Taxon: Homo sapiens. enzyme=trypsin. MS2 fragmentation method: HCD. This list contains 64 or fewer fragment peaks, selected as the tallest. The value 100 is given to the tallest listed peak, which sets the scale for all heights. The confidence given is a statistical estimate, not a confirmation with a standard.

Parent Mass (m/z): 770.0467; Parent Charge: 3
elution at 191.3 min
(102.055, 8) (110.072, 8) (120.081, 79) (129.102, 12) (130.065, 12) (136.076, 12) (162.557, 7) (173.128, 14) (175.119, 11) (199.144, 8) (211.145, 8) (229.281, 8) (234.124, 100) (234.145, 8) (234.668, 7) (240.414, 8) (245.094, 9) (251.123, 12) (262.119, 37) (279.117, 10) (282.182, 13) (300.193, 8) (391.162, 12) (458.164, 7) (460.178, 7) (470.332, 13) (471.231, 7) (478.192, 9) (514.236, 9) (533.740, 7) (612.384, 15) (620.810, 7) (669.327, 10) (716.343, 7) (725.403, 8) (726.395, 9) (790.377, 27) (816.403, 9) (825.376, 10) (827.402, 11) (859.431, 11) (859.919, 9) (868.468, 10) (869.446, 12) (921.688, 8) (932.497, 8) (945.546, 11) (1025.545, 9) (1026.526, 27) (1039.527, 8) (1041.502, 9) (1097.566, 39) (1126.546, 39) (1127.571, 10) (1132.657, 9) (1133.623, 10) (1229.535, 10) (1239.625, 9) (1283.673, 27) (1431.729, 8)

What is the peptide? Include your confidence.
1. NFESLSEAFSVASAAAVLSHN(deam)R (99%)

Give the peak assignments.
102.055 = imm. E; 110.072 = imm. H; 120.081 = imm. F; 175.119 = y1; 234.124 = a2; 245.094 = b2-NH3; 262.119 = b2; 282.182 = int(VLS-H2O); 300.193 = int(VLS); 391.162 = b3; 460.178 = b4-H2O; 478.192 = b4; 514.236 = y4; 726.395 = y6; 859.431 = y17^2+; 868.468 = y8; 1026.526 = y10; 1097.566 = y11; 1283.673 = y13

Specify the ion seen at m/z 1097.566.
The identity of the m/z 1097.566 peak is y11: the last 11 residues (ASAAAVLSHNR), charge 1+.

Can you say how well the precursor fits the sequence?
Theory gives m/z 770.0450; the error is then +2.2 ppm.